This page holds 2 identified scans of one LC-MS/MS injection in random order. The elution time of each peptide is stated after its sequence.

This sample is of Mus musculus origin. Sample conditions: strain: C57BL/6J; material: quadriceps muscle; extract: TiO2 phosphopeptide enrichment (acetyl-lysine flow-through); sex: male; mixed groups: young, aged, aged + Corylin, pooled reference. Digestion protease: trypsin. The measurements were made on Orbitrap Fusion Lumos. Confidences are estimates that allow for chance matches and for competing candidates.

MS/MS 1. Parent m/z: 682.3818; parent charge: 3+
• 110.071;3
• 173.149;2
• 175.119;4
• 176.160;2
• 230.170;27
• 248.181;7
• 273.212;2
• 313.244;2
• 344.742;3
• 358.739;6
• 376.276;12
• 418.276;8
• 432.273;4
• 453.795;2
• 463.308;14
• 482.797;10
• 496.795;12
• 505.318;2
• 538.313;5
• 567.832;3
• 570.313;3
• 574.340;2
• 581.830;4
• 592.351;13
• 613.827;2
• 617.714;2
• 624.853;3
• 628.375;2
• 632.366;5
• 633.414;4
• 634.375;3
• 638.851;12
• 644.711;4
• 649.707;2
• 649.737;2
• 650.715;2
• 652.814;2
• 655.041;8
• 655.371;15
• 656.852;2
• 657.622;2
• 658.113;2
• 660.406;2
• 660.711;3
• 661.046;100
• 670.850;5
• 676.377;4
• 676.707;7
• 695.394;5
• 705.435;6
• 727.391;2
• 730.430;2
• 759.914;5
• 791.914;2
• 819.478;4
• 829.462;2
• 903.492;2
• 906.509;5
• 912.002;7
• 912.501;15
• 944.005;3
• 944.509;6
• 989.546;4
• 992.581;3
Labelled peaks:
376.276: y1 +K[TMT6plex]
463.308: y2 +S
592.351: y3 +Q[Deamidated]
705.435: y4 +L
819.478: y5 +N
906.509: y6 +S
358.739: b2 2+ +[TMT6plex]-K[TMT6plex]E
432.273: b3 2+ +F
992.581: b4 +E
496.795: b4 2+
570.313: b5 2+ +M[Oxidation]
613.827: b6 2+ +S
670.850: b7 2+ +N
727.391: b8 2+ +L
791.914: b9 2+ +Q[Deamidated]
574.340: y3-H2O
989.546: y7-CH4SO
661.046: parent-CH4SO 3+
676.377: parent-H2O 3+
676.707: parent-NH3 3+
230.170: whole tag
Interpretation: [TMT6plex]-K[TMT6plex]EFEM[Oxidation]SNLQ[Deamidated]SK[TMT6plex] - high, 99%
RT (min): 41.0

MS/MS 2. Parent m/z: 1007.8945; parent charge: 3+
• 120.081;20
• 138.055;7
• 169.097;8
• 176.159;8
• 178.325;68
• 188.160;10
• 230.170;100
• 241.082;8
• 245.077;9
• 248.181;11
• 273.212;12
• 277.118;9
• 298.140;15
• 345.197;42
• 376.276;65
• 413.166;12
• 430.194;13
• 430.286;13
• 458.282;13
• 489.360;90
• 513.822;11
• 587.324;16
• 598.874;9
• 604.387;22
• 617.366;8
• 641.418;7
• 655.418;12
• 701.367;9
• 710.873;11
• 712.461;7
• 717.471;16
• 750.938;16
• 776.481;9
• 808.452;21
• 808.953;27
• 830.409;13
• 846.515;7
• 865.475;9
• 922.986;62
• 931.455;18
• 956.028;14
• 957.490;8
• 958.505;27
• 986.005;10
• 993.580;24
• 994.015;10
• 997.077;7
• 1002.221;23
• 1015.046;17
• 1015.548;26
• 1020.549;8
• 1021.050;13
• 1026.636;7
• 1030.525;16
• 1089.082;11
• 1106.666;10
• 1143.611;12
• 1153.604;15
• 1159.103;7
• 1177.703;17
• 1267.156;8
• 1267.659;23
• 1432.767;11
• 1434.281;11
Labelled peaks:
376.276: y1 +K[TMT6plex]
489.360: y2 +I
604.387: y3 +D
717.471: y4 +I
846.515: y5 +E
993.580: y6 +F
1106.666: y7 +I
1177.703: y8 +A
345.197: b1 +[TMT6plex]-D
458.282: b2 +I
587.324: b3 +E
701.367: b4 +N
830.409: b5 +Q[Deamidated]
931.455: b6 +T
1030.525: b7 +V
1143.611: b8 +L
750.938: b9 2+ +K[TMT6plex]
808.452: b10 2+ +D
865.475: b11 2+ +N
922.986: b12 2+ +D
958.505: b13 2+ +A
1015.046: b14 2+ +I
1267.156: b18 2+
430.286: a2
1002.221: parent-NH3 3+
277.118: int FE
120.081: imm F
230.170: whole tag
808.953: b10 2+ isotope
1015.548: b14 2+ isotope
1267.659: b18 2+ isotope
Interpretation: [TMT6plex]-DIENQ[Deamidated]TVLK[TMT6plex]DNDAIFEIDIK[TMT6plex] - fairly high, 95%
RT (min): 74.1